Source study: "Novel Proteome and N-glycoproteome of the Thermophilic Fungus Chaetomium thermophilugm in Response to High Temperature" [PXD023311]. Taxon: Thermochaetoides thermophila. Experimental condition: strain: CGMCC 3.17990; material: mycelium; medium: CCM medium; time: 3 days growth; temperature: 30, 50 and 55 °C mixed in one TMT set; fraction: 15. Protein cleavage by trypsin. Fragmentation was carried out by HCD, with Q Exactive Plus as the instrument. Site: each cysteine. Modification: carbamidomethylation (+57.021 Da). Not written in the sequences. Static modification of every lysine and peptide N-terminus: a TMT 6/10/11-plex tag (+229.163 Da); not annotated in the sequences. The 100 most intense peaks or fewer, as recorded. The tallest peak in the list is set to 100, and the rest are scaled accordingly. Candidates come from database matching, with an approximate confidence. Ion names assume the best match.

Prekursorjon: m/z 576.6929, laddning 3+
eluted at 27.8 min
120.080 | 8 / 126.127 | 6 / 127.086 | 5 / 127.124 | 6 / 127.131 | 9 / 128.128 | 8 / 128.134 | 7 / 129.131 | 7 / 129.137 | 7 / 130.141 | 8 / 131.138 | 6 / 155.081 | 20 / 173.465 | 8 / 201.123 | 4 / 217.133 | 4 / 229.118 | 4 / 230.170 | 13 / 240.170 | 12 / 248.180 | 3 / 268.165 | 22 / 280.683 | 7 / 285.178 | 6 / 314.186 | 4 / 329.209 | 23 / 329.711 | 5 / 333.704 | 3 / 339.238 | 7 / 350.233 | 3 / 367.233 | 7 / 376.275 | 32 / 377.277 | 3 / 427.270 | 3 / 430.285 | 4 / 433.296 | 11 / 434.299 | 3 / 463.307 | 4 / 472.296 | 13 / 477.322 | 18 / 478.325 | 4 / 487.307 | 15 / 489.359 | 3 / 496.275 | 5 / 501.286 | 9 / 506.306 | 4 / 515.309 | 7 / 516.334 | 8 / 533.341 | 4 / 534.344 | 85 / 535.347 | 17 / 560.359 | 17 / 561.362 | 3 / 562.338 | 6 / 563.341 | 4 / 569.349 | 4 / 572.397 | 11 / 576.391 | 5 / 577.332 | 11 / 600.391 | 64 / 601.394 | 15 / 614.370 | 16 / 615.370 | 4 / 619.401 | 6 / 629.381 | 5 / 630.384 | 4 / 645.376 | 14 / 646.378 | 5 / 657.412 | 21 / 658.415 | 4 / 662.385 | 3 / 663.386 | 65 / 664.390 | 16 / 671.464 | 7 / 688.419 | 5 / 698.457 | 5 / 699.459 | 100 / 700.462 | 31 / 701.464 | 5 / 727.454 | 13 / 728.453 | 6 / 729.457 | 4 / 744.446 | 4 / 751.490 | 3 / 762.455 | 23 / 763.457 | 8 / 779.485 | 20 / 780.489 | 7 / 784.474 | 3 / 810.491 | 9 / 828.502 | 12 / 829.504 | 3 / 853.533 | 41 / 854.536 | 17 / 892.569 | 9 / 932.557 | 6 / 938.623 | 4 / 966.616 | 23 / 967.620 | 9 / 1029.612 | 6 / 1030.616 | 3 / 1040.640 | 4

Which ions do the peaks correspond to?
376.275 y1, 477.322 y2, 534.344 y3, 663.386 y4, 762.455 y5, 932.557 y7, 1029.612 y8, 515.309 y8 2+, 430.285 b2, 487.307 b3, 600.391 b4, 699.459 b5, 853.533 b7, 966.616 b8, 516.334 y3-H2O, 645.376 y4-H2O, 744.446 y5-H2O, 506.306 y8-H2O 2+, 572.397 a4, 671.464 a5, 938.623 a8, 127.086 internal PG-CO, 155.081 internal PG, 201.123 internal VE-CO, 229.118 internal VE, 268.165 internal PGL, 367.233 internal GIVP, 496.275 internal PGLVE, 230.170 cleaved tag, 126.127 reporter ion, 127.124 reporter ion, 127.131 reporter ion, 128.128 reporter ion, 128.134 reporter ion, 129.131 reporter ion, 129.137 reporter ion, 130.141 reporter ion, 131.138 reporter ion, 377.277 y1 iso1, 478.325 y2 iso1, 535.347 y3 iso1, 601.394 b4 iso1, 646.378 y4-H2O iso1, 664.390 y4 iso1, 700.462 b5 iso1, 701.464 b5 iso2, 763.457 y5 iso1, 854.536 b7 iso1, 967.620 b8 iso1, 1030.616 y8 iso1

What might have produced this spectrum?
SIGIVPGLVEGTK - 99%
Probably co-isolated: AAEILTPFPPSK [z=3] - 463.307 y2, 501.286 b3, 560.359 y3, 614.370 b4, 657.412 y4, 727.454 b5, 828.502 b6